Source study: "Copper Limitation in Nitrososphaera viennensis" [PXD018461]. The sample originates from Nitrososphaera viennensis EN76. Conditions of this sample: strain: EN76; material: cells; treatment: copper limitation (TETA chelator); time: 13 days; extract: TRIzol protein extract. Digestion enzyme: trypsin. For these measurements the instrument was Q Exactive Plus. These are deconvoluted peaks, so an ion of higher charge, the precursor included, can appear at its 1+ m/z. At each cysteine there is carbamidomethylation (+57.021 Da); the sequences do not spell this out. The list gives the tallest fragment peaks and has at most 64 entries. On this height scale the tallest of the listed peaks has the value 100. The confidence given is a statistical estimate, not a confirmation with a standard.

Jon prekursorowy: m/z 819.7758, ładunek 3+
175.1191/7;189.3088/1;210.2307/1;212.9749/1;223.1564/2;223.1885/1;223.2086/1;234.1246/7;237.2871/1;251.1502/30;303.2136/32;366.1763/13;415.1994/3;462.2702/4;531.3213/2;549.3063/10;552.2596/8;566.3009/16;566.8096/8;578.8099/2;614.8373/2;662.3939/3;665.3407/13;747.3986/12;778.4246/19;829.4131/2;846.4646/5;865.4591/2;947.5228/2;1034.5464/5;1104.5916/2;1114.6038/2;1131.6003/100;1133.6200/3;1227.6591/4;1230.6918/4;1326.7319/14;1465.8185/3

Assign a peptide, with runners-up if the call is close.
1. LHDWLISKYAVPSTVSEIDKR, near certain

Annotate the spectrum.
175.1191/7 y1;189.3088/1 none;210.2307/1 none;212.9749/1 none;223.1564/2 a2;223.1885/1 none;223.2086/1 none;234.1246/7 none;237.2871/1 none;251.1502/30 b2;303.2136/32 y2;366.1763/13 b3;415.1994/3 DWL internal;462.2702/4 KYAV internal;531.3213/2 y4;549.3063/10 none;552.2596/8 b4;566.3009/16 y10^2+;566.8096/8 none;578.8099/2 b9^2+;614.8373/2 none;662.3939/3 none;665.3407/13 b5;747.3986/12 y6;778.4246/19 b6;829.4131/2 none;846.4646/5 y7;865.4591/2 b7;947.5228/2 y8;1034.5464/5 y9;1104.5916/2 none;1114.6038/2 none;1131.6003/100 y10;1133.6200/3 none;1227.6591/4 b10;1230.6918/4 none;1326.7319/14 b11;1465.8185/3 none

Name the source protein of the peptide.
Uncharacterized protein (NVIE_012190, A0A060HQL6), residues 133 to 153.

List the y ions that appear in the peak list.
y1, y2, y4, y6, y7, y8, y9 and y10.